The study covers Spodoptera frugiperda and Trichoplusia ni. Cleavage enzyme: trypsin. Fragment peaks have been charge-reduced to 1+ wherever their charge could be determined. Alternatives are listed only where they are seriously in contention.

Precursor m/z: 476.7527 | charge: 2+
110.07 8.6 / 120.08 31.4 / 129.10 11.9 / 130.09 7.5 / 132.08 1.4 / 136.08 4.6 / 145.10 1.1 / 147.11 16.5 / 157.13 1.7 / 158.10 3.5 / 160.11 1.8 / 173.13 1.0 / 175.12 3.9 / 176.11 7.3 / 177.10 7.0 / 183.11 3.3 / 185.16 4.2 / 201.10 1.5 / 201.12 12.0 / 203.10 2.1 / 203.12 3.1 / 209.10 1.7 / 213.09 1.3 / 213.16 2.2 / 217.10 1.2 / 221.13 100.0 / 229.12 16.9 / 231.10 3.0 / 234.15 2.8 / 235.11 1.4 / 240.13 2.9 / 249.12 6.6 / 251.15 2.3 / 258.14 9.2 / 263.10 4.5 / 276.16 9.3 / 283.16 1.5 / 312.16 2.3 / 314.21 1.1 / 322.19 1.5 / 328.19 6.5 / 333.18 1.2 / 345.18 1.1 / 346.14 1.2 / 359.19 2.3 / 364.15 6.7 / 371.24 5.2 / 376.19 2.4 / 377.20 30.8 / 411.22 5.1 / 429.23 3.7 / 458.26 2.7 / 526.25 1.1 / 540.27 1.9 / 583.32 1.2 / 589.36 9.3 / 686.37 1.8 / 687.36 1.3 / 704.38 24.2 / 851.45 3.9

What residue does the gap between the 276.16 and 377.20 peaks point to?
The separation is 101.04, consistent with threonine (T) at residue mass 101.05.

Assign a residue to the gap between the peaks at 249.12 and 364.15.
Here the gap is 115.03, a match for aspartate (D) with its residue mass of 115.03.

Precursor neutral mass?
That works out to 951.491 Da: (m/z − 1.00728) × 2.

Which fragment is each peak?
y1 147.11, y2 276.16, y3 377.20, y5 589.36, y6 704.38, y7 851.45, b2 249.12, b3 364.15, y1-H2O 129.10, y1-NH3 130.09, y2-H2O 258.14, y3-H2O 359.19, y4-H2O 458.26, y6-H2O 686.37, y6-NH3 687.36, b3-H2O 346.14, a2 221.13, int(VT-CO) 173.13, int(VT-H2O) 183.11, int(LV-CO) 185.16, int(VT) 201.12, int(TE-CO) 203.10, int(TE-H2O) 213.09, int(LV) 213.16, int(DL) 229.12, int(TE) 231.10, int(FD-CO) 235.11, int(FD) 263.10, int(LVT) 314.21, int(DLV) 328.19, int(FDL) 376.19, int(DLVT) 429.23, imm F 120.08

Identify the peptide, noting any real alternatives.
TFDLVTEK (prob. 99%)

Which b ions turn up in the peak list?
b2 and b3.

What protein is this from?
Phosphoribosylformylglycinamidine synthase (LOC118281765, A0A9R0E1J0, Spodoptera frugiperda), residues 649 to 656 (shared; other genes: 3).